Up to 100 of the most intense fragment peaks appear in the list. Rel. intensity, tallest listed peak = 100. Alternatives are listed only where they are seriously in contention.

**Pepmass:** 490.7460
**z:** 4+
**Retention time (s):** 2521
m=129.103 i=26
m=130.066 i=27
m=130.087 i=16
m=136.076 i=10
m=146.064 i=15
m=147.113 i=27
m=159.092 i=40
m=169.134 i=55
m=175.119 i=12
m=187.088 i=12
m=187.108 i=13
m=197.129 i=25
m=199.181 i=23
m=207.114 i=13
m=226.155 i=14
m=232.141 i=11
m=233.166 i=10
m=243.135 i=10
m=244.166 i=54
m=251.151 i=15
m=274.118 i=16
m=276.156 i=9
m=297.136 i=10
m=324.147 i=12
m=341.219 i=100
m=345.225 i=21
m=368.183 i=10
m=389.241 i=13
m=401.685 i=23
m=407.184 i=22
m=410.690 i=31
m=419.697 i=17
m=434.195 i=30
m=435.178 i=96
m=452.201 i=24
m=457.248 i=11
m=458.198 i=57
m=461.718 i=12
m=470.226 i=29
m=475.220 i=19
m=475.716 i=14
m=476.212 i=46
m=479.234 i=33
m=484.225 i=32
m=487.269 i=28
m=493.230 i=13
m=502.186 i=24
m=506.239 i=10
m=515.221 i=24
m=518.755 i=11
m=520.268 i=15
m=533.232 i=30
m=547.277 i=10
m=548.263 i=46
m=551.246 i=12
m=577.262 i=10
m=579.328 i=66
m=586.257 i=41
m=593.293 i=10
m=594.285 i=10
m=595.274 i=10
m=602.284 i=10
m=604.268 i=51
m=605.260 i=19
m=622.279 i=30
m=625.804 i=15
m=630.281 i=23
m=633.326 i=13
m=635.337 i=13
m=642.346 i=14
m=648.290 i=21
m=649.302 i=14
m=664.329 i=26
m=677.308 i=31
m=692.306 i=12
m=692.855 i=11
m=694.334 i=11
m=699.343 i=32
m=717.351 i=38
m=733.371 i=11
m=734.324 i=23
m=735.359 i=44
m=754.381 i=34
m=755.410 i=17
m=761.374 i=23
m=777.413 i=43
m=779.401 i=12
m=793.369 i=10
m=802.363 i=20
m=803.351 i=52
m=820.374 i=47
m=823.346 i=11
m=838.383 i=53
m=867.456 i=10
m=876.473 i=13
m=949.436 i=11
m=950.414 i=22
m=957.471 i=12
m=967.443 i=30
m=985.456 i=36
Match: QWHLEGSFPVLATEPPK and an aluminium ion in place of three protons (+23.958 Da), position not fixed by the fragments (0.90)
Protein: Beta-crystallin B1 (CRYBB1, P53674) | Location: 236-252
Fragment annotation:
m/z 129.103: y1-H2O
m/z 130.087: y1-NH3
m/z 147.113: y1
m/z 159.092: immonium W
m/z 226.155: y2-H2O
m/z 244.166: y2
m/z 297.136: b2-H2O
m/z 341.219: y3
m/z 410.690: b7-H2O++
m/z 419.697: b7++
m/z 434.195: b3-H2O
m/z 435.178: b3-NH3
m/z 452.201: b3
m/z 476.212: y4-H2O
m/z 484.225: b8-H2O++
m/z 493.230: b8++
m/z 547.277: b4-H2O
m/z 548.263: b4-NH3
m/z 577.262: y5-H2O
m/z 595.274: y5
m/z 648.290: y6-H2O
m/z 677.308: b5-NH3
m/z 694.334: b5
m/z 734.324: b6-NH3
m/z 761.374: y7-H2O
m/z 779.401: y7
m/z 820.374: b7-H2O
m/z 838.383: b7
m/z 967.443: b8-H2O
m/z 985.456: b8

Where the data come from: Sample organism: Homo sapiens. Sample details: material: lens fiber cells; extract: urea-insoluble fraction. Digestion enzyme: trypsin. Note that the data were acquired on Q Exactive with HCD fragmentation.